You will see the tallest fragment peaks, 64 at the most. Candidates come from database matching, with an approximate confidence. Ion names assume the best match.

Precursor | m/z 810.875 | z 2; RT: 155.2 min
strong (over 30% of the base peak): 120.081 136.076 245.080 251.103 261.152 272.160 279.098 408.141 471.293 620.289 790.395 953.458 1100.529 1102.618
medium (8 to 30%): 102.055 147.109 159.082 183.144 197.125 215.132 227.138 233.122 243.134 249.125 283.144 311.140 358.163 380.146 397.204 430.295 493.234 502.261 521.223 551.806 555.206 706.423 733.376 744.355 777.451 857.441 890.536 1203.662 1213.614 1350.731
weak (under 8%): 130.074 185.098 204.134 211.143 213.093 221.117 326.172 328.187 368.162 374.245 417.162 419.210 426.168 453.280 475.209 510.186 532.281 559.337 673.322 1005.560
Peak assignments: 204.134 -> y2 +GK; 261.152 -> y3 +G; 471.293 -> y5 +PL; 620.289 -> y6 +C(+45.99); 733.376 -> y7 +L; 790.395 -> y8 +G; 953.458 -> y9 +Y; 1100.529 -> y10 +F; 1213.614 -> y11 +I; 279.098 -> b2 +YD; 408.141 -> b3 +E; 521.223 -> b4 +I; 251.103 -> a2; 380.146 -> a3; 211.143 -> int(PL); 243.134 -> int(EI); 283.144 -> int(FY-CO); 311.140 -> int(FY); 358.163 -> int(DEI); 368.162 -> int(FYG); 417.162 -> int(GLC(+45.99)P); 102.055 -> Imm-E; 120.081 -> Imm-F; 136.076 -> Imm-Y
Putative peptide: YDEIFYGLC(+45.99)PLGGK
Match confidence: near certain
Modifications: methylthio (MMTS) blocking on C9
Intensity explained: 62%
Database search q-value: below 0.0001

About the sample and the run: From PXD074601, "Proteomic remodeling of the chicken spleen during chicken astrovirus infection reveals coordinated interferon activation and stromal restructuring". Source organism: Gallus gallus. Sample conditions: strain: specific-pathogen-free White Leghorn; material: spleen; time: 4 days post-infection. For digestion, trypsin was used. MS instrument: Q Exactive.